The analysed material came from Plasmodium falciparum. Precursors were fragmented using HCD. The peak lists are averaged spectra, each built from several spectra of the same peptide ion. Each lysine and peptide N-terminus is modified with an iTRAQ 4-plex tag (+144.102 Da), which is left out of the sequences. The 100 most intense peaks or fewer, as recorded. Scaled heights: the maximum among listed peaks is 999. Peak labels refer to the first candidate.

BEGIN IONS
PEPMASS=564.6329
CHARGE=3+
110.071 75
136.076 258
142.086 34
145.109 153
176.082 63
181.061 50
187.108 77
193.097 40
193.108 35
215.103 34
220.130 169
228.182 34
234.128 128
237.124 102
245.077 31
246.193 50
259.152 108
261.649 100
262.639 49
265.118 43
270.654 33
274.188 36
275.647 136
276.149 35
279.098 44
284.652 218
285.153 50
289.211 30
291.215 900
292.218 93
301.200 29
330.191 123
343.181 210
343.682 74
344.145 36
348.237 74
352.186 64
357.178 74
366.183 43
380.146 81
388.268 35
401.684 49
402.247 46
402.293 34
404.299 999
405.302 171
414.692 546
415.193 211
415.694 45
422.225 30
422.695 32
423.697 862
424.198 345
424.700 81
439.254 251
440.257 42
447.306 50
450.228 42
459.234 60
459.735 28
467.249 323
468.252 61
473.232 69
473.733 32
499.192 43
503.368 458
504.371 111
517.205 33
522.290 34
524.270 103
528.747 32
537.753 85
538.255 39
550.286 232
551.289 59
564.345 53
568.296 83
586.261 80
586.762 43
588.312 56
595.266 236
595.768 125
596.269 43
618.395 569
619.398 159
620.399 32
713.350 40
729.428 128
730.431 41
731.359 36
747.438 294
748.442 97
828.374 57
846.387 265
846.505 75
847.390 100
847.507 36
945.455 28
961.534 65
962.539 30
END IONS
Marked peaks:
mz,ion
291.215,y1 +K
404.299,y2 +L
503.368,y3 +V
618.395,y4 +D
747.438,y5 +E
846.505,y6 +V
961.534,y7 +D
259.152,b1 +N
330.191,b2 +A
467.249,b3 +H
234.128,b3 2+
568.296,b4 +T
284.652,b4 2+
731.359,b5 +Y
366.183,b5 2+
846.387,b6 +D
423.697,b6 2+
945.455,b7 +V
473.232,b7 2+
537.753,b8 2+ +E
595.266,b9 2+ +D
274.188,y1-NH3
729.428,y5-H2O
550.286,b4-H2O
275.647,b4-H2O 2+
713.350,b5-H2O
357.178,b5-H2O 2+
828.374,b6-H2O
414.692,b6-H2O 2+
528.747,b8-H2O 2+
586.261,b9-H2O 2+
439.254,a3
187.108,internal DV-CO
215.103,internal DV
237.124,internal TY-CO
245.077,internal ED
265.118,internal TY
279.098,internal YD
344.145,internal DVE
380.146,internal TYD
517.205,internal HTYD
110.071,immonium H
136.076,immonium Y
145.109,intact tag
276.149,b4-H2O 2+ isotope
285.153,b4 2+ isotope
292.218,y1 isotope
405.302,y2 isotope
415.193,b6-H2O 2+ isotope
415.694,b6-H2O 2+ 2nd isotope
424.198,b6 2+ isotope
424.700,b6 2+ 2nd isotope
440.257,a3 isotope
468.252,b3 isotope
473.733,b7 2+ isotope
504.371,y3 isotope
538.255,b8 2+ isotope
551.289,b4-H2O isotope
586.762,b9-H2O 2+ isotope
595.768,b9 2+ isotope
596.269,b9 2+ 2nd isotope
619.398,y4 isotope
620.399,y4 2nd isotope
730.431,y5-H2O isotope
748.442,y5 isotope
847.390,b6 isotope
847.507,y6 isotope
962.539,y7 isotope
What it could be: {"NAHTYDVEDVLK": 0.99}
Modified residues: only the fixed ones
Matched intensity: 85%
Order taken from the database: none